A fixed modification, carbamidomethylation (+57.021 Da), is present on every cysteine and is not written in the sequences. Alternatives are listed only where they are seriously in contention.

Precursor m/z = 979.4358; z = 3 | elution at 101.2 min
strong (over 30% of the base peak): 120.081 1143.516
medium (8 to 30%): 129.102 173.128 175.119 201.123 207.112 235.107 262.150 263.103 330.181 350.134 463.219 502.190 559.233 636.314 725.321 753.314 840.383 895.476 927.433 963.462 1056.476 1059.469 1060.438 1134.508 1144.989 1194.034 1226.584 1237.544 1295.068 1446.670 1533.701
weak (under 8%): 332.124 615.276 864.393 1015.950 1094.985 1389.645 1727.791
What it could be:
* LSFDSTPASSTDGHSGYGLESGFCTISR [0.99]
Monoisotopic mass: 2935.2930 Da | Precursor mass error: -2.5 ppm | Cleavages seen: 18 of 27 | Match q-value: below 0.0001 | From protein: Cdc42 effector protein 1 (Cdc42ep1, Q91W92) | Organism: Mus musculus
Explained peaks:
mz,ion
1143.516,y22²⁺
120.081,imm(F)
1226.584,y11
1533.701,y14
927.433,y8
350.134,SFD internal
1134.508,y22-H2O²⁺
1446.670,y13
201.123,b2
1056.476,y9
1059.469,y20²⁺
173.128,a2
559.233,PASSTD internal
263.103,FD internal
463.219,b4
235.107,SF internal
1237.544,y24²⁺
207.112,SF-CO internal
175.119,y1
1194.034,y23²⁺
636.314,y5
1295.068,y25²⁺
330.181,b3-H2O
262.150,y2
1727.791,y16
864.393,y16²⁺
1389.645,y12
332.124,SFD-H2O internal
1015.950,y19²⁺
1094.985,y21²⁺

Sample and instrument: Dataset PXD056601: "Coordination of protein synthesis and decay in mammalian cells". Sample species: Mus musculus. Digestion enzyme: trypsin. Recorded with HCD fragmentation (instrument: Orbitrap Exploris 480).